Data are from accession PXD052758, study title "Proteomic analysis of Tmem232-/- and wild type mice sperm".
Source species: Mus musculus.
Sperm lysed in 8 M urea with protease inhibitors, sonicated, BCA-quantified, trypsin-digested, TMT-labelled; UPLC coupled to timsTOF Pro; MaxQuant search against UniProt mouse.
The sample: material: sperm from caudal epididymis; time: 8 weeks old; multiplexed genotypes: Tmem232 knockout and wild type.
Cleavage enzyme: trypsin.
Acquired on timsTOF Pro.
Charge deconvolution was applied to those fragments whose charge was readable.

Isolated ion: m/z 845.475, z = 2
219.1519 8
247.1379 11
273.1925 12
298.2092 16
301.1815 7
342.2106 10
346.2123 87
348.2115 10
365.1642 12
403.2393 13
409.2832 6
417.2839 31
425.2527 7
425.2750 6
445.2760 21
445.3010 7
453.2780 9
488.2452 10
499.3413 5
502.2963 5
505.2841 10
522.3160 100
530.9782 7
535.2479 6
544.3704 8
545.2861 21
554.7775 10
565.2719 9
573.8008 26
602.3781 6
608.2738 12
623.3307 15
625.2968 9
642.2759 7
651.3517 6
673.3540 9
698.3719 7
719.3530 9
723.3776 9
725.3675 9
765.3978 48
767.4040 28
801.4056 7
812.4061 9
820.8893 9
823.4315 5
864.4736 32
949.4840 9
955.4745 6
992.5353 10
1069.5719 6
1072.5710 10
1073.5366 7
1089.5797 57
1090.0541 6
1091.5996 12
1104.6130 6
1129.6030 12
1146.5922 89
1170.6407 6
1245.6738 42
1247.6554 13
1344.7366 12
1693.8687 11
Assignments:
- 522.3160: y4
- 651.3517: y5 +E
- 765.3978: y6 +N
- 864.4736: y7 +V
- 992.5353: y8 +Q
- 1089.5797: y9 +P
- 545.2861: y9++
- 1146.5922: y10 +G
- 573.8008: y10++
- 1245.6738: y11 +V
- 623.3307: y11++
- 1344.7366: y12 +V
- 346.2123: b3 +FVV
- 445.2760: b4 +V
- 505.2841: y4-NH3
- 488.2452: y8-NH3++
- 1072.5710: y9-NH3
- 1247.6554: b12-H2O
- 219.1519: a2
- 417.2839: a4
- 298.2092: internal-VVV
Best candidate: FVVVVGPQVNEPHIR (confidence 99%)
Modified residues: none
Monoisotopic mass: 1688.9362 Da
Share of listed intensity explained: 64%
Cleavages seen: 9 of 14
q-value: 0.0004
Source protein: Collagen alpha-1(VI) chain (Col6a1, Q04857)
Species: Mus musculus
Precursor neutral mass: 1688.935 Da
Termini: one end was not made by the enzyme